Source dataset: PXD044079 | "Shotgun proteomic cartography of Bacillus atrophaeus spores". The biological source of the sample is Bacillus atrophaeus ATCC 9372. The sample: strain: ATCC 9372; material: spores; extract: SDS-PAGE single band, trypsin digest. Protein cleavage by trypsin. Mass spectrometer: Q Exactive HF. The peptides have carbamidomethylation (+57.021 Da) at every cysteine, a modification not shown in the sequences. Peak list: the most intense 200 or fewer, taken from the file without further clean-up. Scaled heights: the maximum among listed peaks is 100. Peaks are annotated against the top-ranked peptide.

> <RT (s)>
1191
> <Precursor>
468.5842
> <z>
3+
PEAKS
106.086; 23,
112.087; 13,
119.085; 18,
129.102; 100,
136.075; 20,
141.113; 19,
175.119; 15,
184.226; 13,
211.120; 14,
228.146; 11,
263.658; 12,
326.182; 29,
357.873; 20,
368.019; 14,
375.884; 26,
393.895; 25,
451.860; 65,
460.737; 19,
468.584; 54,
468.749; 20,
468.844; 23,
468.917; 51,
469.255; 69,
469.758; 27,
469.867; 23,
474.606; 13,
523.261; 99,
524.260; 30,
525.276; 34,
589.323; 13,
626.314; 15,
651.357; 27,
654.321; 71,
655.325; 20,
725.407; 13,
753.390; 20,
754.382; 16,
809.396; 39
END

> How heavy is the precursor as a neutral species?
Result 1402.731 Da; calc: (m/z − 1.00728) × 3.

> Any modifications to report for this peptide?
No, none to report.

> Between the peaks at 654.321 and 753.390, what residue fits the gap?
The gap amounts to 99.069; the matching residue is valine (V) at residue mass 99.068.

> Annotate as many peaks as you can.
R-NH3 immonium = 112.087, Y immonium = 136.075, y1 = 175.119, b2-NH3 = 211.120, b2 = 228.146, y5++ = 326.182, prec+++ = 468.584, prec+++ 13C = 468.917, prec+++ 13C2 = 469.255, y4 = 523.261, y4 13C = 524.260, b5 = 525.276, y5 = 651.357, b6 = 654.321, b6 13C = 655.325, b7 = 753.390

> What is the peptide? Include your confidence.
{"ARPAEEVKGYQR": "almost certain, 99%"}